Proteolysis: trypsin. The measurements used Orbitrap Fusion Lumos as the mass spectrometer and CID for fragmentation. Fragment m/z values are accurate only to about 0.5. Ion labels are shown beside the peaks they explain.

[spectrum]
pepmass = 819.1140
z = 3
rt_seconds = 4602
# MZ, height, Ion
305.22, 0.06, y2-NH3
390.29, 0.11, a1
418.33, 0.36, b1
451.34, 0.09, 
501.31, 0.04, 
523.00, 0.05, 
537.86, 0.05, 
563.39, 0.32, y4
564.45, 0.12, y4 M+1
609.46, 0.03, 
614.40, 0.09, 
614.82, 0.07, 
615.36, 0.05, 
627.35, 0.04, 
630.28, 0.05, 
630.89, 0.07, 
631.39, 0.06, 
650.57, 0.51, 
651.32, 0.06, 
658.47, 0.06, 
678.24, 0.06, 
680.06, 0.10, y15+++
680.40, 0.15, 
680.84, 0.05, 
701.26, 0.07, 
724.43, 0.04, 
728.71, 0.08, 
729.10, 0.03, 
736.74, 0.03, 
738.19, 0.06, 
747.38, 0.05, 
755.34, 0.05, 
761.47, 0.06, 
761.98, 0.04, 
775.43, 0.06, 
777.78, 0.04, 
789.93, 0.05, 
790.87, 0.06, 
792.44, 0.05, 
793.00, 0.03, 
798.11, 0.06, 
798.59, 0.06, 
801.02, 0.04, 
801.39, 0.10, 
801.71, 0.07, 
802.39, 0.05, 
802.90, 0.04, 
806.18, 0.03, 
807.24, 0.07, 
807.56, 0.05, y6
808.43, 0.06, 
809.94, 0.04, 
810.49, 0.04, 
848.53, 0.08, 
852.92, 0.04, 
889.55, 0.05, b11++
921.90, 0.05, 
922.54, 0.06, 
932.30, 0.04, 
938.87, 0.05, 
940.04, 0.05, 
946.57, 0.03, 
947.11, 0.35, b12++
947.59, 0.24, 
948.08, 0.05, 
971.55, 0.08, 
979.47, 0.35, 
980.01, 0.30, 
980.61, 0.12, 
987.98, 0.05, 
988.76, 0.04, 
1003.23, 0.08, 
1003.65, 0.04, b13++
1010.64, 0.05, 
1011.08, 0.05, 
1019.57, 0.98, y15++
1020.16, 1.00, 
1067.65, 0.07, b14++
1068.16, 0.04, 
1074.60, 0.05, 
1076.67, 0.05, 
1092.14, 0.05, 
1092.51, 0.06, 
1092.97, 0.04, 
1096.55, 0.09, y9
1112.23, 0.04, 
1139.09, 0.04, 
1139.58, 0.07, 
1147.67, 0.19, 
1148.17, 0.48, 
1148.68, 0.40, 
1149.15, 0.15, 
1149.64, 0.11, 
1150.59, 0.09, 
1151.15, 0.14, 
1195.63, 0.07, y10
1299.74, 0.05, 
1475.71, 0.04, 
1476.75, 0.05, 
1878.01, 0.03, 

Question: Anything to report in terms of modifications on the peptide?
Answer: Yes, the peptide bears a TMTpro tag on the N-terminus and a TMTpro tag on K4.

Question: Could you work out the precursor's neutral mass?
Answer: Neutral mass = 3 × (m/z − 1.00728) = 2454.320 Da.

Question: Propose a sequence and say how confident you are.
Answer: (tmtpro)-LPPK(tmtpro)SEVSSDEDIQFR [0.99]

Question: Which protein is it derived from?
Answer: Trifunctional enzyme subunit alpha, mitochondrial (HADHA, P40939), residues 661 to 676.

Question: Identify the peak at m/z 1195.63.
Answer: The peak at m/z 1195.63 belongs to y10, i.e. the last 10 residues (VSSDEDIQFR), charge 1+.

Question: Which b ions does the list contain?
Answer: b1, b11, b12, b13 and b14.

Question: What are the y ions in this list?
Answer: y4, y6, y9, y10 and y15.